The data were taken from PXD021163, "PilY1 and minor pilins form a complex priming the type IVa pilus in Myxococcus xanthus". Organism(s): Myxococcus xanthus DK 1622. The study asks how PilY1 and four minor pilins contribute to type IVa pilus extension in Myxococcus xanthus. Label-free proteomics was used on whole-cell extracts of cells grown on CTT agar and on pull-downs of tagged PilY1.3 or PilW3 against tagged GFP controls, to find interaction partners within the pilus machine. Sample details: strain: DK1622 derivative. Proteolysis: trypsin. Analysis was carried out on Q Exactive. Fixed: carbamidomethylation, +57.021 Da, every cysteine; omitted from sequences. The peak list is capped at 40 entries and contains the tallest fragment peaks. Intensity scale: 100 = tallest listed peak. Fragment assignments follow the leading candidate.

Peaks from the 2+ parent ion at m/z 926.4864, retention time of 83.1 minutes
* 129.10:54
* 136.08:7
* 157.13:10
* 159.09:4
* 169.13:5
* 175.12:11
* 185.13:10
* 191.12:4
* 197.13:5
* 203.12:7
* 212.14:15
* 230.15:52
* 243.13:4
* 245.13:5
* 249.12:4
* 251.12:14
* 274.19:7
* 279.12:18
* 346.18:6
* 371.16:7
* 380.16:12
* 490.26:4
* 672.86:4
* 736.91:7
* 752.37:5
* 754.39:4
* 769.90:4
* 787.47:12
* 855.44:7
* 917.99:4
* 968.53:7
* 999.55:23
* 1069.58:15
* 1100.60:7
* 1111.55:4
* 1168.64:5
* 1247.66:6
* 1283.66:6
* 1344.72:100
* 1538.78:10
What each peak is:
157.13  int. AI-CO
175.12  y(1)
185.13  int. AI
212.14  int. TK-H2O
230.15  int. TK
245.13  int. PF
249.12  int. FT
251.12  a(2)
274.19  y(2)
279.12  b(2)
346.18  int. PFT
380.16  b(3)
490.26  y(4)
672.86  y(12)++
736.91  y(13)++
752.37  b(6)
787.47  y(7)
999.55  y(9)
1100.60  y(10)
1247.66  y(11)
1344.72  y(12)
Rank 1: FMTKPFTPDAILSEVR
Reliability: 99%
PTMs: none; Calculated monoisotopic mass: 1850.9601 Da; Error: -1.0 ppm; Bond coverage: 10 of 15; From protein: Chemotaxis protein CheY (MXAN_6965, Q1CWZ3); Taxon: Myxococcus xanthus; Precursor neutral mass: 1850.958 Da